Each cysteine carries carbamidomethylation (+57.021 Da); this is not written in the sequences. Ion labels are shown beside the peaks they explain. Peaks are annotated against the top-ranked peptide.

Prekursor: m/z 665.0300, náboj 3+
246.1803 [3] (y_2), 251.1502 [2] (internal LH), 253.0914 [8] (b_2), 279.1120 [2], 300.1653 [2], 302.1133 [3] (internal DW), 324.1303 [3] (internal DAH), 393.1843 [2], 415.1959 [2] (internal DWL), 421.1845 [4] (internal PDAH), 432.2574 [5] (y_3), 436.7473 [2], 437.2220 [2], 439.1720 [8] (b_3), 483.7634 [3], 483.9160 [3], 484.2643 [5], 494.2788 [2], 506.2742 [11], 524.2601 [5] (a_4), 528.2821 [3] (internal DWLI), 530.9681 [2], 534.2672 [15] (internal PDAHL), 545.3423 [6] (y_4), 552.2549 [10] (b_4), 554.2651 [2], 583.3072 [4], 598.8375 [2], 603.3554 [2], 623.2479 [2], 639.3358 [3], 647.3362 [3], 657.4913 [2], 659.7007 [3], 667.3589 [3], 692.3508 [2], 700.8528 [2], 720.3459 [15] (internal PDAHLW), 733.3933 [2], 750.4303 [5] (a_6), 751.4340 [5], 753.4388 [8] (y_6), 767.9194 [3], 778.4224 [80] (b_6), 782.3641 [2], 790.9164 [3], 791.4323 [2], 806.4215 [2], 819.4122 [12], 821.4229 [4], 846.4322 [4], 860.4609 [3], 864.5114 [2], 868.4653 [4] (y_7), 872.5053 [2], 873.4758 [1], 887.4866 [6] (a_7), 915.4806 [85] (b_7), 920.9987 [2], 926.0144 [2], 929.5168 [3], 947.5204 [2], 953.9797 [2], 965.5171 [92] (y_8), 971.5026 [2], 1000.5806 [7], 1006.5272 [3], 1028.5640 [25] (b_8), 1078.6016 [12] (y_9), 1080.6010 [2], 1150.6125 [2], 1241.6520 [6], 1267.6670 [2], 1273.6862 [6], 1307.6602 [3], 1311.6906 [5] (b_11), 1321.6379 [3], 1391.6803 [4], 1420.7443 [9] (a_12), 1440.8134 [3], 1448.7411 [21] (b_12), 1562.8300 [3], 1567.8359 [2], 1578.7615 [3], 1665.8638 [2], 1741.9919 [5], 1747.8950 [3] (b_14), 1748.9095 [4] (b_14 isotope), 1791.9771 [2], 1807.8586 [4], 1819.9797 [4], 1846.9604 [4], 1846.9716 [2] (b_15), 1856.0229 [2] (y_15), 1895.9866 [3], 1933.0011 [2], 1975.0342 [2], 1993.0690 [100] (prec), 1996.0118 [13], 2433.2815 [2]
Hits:
1) HDWLILHIPDAHLWVK [99%]
Molecular formula: C97H141N25O21; Monoisotopic mass: 1992.0734 Da; Precursor mass error: -2.6 ppm; Share of listed intensity explained: 72%; Bonds covered: 14 of 15; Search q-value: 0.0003; Protein: Small ribosomal subunit protein mS29 (Dap3, Q9ER88); Protein's organism: Mus musculus

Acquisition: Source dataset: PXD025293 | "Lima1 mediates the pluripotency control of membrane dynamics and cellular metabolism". Organism(s): Mus musculus. Experimental condition: treatment: proximity-dependent biotinylation of Lima1 interactors; extract: anti-biotin antibody enrichment of biotinylated peptides. The digesting enzyme was trypsin. The instrument used was timsTOF Pro. Note that fragments of known charge are reported as if singly charged.